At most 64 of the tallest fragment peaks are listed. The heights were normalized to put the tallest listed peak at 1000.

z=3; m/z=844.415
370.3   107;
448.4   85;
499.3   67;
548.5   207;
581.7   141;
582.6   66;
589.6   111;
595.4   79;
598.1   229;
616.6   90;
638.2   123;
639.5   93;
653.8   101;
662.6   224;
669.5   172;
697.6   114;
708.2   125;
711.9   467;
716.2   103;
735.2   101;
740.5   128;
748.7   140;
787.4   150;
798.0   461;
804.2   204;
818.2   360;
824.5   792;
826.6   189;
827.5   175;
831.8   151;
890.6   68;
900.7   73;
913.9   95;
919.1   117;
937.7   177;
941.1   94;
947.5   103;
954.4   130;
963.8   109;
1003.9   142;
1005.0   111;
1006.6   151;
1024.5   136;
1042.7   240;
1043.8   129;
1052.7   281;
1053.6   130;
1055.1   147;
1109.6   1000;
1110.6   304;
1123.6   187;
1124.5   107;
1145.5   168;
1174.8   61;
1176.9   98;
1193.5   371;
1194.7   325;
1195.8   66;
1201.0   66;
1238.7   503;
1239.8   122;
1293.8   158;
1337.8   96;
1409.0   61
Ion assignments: 448.4 (y4) | 595.4 (y5 +F) | 824.5 (y7 +ND) | 937.7 (y8 +I) | 1052.7 (y9 +D) | 1109.6 (y10 +G) | 1238.7 (y11 +E) | 1337.8 (y12 +V) | 669.5 (y12²⁺) | 1409.0 (y13 +A) | 1024.5 (b9) | 1123.6 (b10 +V) | 598.1 (b11²⁺ +A) | 1293.8 (b12 +V) | 711.9 (b13²⁺ +E) | 740.5 (b14²⁺ +G) | 798.0 (b15²⁺ +D) | 1042.7 (b19²⁺) | 1193.5 (b22²⁺ +STL) | 1053.6 (y9 iso1) | 1110.6 (y10 iso1) | 1124.5 (b10 iso1) | 1239.8 (y11 iso1)
Leading candidate: VKGSFDQFDVAVEGDINDFSTLK - 0.99
Modifications: none; Formula: C113H171N27O39; Species: Staphylococcus aureus; Residues the ladder does not order: V1-D9, N17-D18, S20-L22

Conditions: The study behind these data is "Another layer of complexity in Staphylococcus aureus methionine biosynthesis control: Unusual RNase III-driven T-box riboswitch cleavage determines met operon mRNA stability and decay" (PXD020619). Sample species: Staphylococcus aureus subsp. aureus str. Newman. The sample: strain: Newman; material: cells; medium: chemically defined medium without methionine; treatment: methionine addition after methionine deprivation; dose: 10 mM methionine. Digestion protease: trypsin. Fragment m/z values are accurate only to about 0.5.